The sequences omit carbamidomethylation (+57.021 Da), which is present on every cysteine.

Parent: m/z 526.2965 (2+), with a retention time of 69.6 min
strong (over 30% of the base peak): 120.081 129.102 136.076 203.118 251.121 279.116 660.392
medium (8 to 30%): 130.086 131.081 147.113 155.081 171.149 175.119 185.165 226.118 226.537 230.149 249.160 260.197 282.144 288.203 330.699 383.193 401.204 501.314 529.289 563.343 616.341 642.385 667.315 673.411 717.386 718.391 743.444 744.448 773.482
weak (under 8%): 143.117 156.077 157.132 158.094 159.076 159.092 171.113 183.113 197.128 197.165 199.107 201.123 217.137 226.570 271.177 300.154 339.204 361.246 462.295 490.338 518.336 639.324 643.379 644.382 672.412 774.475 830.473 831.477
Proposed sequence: FMIPTTTKL, near certain, 99%
PTMs: none
Molecular formula: C49H82N10O13S
Monoisotopic mass: 1050.5784 Da
Bond coverage: 6 of 8
From protein: Methyl-accepting chemotaxis protein (Ferpe_1352, H9UD36)
Neutral mass: 1050.578 Da
Residues the ladder does not order: F1-M2, K8-L9
Assigned peaks:
120.081 imm. F
251.121 a2
260.197 y2
279.116 b2
282.144 int. PTT-H2O
300.154 int. PTT
330.699 y6(2+)
361.246 y3
401.204 int. PTTT
462.295 y4
563.343 y5
642.385 y6-H2O
643.379 y6-NH3
660.392 y6
773.482 y7

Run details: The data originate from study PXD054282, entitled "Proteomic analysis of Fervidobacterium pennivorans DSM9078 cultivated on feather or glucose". In terms of species, the sample is from Fervidobacterium pennivorans DSM 9078. Sample details: strain: DSM 9078; genome: CP003260. The protease here was trypsin. These spectra were measured on Orbitrap Exploris 480.